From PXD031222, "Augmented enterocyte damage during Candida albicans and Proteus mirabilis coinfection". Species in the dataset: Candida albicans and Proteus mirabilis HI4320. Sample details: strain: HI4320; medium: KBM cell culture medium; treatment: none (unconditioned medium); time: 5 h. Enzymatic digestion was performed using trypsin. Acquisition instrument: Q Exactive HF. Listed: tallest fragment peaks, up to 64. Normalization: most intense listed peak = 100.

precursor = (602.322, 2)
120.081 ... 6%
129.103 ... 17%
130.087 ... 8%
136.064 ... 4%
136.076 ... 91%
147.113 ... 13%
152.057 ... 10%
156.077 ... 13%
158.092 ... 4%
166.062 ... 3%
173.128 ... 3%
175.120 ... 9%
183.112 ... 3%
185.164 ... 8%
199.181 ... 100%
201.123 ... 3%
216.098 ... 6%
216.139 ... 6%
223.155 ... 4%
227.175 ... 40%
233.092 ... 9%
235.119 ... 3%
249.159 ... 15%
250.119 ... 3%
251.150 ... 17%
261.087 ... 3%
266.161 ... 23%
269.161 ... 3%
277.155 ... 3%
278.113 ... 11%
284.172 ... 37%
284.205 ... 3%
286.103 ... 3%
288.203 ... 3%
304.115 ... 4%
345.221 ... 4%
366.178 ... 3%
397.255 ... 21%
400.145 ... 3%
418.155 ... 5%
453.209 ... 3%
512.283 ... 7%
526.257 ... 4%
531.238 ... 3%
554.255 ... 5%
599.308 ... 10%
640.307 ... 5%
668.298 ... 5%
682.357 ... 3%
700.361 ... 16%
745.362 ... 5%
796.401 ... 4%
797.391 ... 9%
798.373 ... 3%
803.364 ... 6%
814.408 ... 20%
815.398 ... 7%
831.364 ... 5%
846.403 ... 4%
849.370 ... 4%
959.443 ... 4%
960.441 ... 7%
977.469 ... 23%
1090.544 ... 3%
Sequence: LLYNTSDLHK [firm, 99%]
Modified residues: none
Monoisotopic mass: 1202.6295 Da
Species: Proteus mirabilis
Precursor neutral mass: 1202.629 Da
Residues the ladder does not order: T5-S6
Fragment annotation:
| m/z | ion |
|---|---|
| 147.113 | y(1) |
| 284.172 | y(2) |
| 397.255 | y(3) |
| 512.283 | y(4) |
| 700.361 | y(6) |
| 814.408 | y(7) |
| 977.469 | y(8) |
| 1090.544 | y(9) |
| 227.175 | b(2) |
| 129.103 | y(1)-H2O |
| 130.087 | y(1)-NH3 |
| 266.161 | y(2)-H2O |
| 682.357 | y(6)-H2O |
| 796.401 | y(7)-H2O |
| 960.441 | y(8)-NH3 |
| 199.181 | a(2) |
| 216.098 | int NT |
| 223.155 | int LH-CO |
| 249.159 | int LY-CO |
| 250.119 | int YN-CO |
| 251.150 | int LH |
| 277.155 | int LY |
| 278.113 | int YN |
| 286.103 | int TSD-H2O |
| 304.115 | int TSD |
| 366.178 | int DLH |
| 418.155 | int NTSD |
| 453.209 | int SDLH |
| 136.076 | immonium Y |